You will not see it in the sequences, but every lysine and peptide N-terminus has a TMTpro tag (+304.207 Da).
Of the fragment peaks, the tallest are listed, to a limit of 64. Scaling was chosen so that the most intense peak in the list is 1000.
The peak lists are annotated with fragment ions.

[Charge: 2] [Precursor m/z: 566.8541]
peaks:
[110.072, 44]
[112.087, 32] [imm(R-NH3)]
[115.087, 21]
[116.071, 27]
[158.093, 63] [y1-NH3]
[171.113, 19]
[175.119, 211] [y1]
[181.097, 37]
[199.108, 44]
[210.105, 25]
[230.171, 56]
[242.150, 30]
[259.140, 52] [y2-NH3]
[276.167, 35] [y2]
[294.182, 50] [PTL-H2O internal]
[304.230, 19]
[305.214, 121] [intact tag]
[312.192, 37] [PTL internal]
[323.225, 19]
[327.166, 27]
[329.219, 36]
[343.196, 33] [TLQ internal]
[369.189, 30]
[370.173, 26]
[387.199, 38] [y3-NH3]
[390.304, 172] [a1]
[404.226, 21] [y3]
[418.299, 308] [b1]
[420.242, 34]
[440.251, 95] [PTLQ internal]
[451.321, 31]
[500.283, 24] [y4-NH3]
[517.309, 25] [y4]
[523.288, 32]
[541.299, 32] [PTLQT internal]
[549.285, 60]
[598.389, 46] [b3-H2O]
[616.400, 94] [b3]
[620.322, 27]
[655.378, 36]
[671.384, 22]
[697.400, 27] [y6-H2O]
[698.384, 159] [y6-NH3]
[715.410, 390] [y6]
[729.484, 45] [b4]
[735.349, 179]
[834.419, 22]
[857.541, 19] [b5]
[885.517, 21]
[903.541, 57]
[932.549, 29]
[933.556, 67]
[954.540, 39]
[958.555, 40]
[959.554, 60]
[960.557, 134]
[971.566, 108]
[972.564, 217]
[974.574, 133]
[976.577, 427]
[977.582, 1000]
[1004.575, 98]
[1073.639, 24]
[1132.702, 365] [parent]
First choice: IPTLQTR
Assignment confidence: 0.98
Modifications: only the fixed ones
Chemical formula: C44[13C]7H90N12[15N]2O14
Precursor mass error: -0.0 ppm
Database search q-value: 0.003
Protein: Troponin I, slow skeletal muscle (TNNI1, P19237)
Organism: Homo sapiens
Measured neutral mass: 1131.694 Da
Order taken from the database: P2-T3

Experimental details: Organism of origin: Homo sapiens. Protease used: trypsin. The instrument in this experiment was Q Exactive HF-X. Charge deconvolution was applied to those fragments whose charge was readable.